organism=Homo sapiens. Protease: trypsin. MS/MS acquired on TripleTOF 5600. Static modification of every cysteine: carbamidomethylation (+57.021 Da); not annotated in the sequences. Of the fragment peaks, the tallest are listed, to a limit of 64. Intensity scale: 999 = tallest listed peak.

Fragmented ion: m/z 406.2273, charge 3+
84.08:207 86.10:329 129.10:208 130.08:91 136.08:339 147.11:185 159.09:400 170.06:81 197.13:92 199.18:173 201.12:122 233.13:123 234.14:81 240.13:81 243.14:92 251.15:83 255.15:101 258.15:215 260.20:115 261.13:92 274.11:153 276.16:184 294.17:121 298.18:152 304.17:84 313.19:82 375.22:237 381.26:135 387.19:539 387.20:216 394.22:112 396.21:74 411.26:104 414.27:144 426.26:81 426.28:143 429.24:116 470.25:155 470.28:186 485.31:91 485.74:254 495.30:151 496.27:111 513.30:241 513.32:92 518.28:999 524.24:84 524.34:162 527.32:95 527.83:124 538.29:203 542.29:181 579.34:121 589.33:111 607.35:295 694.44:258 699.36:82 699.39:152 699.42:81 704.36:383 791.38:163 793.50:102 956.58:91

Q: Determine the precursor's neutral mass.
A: From (m/z − 1.00728) × 3 we get 1215.660 Da.

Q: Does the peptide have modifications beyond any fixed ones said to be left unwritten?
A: No, none.

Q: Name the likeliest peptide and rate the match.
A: KSPLSWIEEK - 90%

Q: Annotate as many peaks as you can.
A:
| m/z | ion |
|---|---|
| 86.10 | imm(L/I) |
| 129.10 | y1-H2O |
| 130.08 | y1-NH3 |
| 147.11 | y1 |
| 159.09 | imm(W) |
| 258.15 | y2-H2O |
| 276.16 | y2 |
| 313.19 | b3 |
| 387.19 | y3-H2O |
| 387.20 | y6-H2O^2 |
| 396.21 | y6^2 |
| 426.28 | b4 |
| 485.31 | a5 |
| 495.30 | b5-H2O |
| 496.27 | b5-NH3 |
| 513.30 | b5 |
| 518.28 | y4 |
| 699.39 | b6 |
| 704.36 | y5 |
| 791.38 | y6 |

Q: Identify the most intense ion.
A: m/z 518.28 is identified as y4, representing the last 4 residues (IEEK), charge 1+.